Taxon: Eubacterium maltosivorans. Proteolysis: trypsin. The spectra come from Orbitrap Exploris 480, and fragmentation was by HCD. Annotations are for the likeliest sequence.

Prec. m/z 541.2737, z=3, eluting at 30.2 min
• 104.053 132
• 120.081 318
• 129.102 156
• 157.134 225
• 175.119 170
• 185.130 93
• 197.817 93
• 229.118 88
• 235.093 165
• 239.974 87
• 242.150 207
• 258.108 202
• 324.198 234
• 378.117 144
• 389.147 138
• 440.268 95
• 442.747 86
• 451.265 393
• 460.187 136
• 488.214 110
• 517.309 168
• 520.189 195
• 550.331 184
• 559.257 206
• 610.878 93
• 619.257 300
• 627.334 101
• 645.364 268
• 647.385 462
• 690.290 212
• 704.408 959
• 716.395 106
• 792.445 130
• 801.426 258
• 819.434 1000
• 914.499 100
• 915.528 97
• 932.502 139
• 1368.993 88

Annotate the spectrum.
M immonium 104.05, int. AI-CO 157.13, y1+ 175.12, int. AI 185.13, int. ID 229.12, a2+ 235.09, int. AAV 242.15, int. DAA 258.11, y5++ 324.20, b3+ 378.12, int. MDAA 389.15, y3+ 451.27, b5+ 520.19, y4+ 550.33, b6+ 619.26, y5+ 647.39, b7+ 690.29, y6+ 704.41, y7-H2O+ 801.43, y7+ 819.43, y8-H2O+ 914.50, y8+ 932.50

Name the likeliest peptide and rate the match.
{"MMDAAVAIDGPVYIR": 0.99}